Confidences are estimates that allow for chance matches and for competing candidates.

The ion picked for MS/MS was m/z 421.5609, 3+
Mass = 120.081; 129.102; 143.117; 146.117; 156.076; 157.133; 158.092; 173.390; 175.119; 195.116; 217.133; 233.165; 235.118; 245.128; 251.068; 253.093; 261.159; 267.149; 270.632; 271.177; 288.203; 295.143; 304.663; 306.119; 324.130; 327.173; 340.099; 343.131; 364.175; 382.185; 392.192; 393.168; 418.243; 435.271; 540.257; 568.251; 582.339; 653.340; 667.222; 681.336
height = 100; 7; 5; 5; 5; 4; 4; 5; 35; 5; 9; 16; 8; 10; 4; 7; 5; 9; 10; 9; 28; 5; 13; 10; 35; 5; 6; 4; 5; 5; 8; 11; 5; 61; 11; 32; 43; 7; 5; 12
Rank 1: ADHPFLFFIR (confidence 0.99)
Formula: C63H87N15O13 | Theoretical neutral mass: 1261.6608 Da | Precursor mass error: +0.1 ppm | Intensity explained: 81% | Bond coverage: 6 of 9 | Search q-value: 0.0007 | Peptide ends: one end was not made by the enzyme | Residues whose order the peaks leave open: A1-H3, P4-F5
Assigned peaks: 175.12 [y1] | 288.20 [y2] | 435.27 [y3] | 582.34 [y4] | 324.13 [b3] | 568.25 [b5] | 681.34 [b6] | 158.09 [y1-NH3] | 271.18 [y2-NH3] | 418.24 [y3-NH3] | 306.12 [b3-H2O] | 540.26 [a5] | 653.34 [a6] | 217.13 [PF-CO internal] | 233.17 [FL-CO internal] | 235.12 [HP internal] | 245.13 [PF internal] | 253.09 [DH internal] | 261.16 [FL internal] | 267.15 [FF-CO internal] | 295.14 [FF internal] | 382.19 [HPF internal] | 120.08 [immonium F]

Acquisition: Experimental condition: organism: human gut microbiota; material: fecal microbes (stool). The enzyme used for digestion was trypsin. Instrument = Orbitrap Fusion; fragmentation = HCD.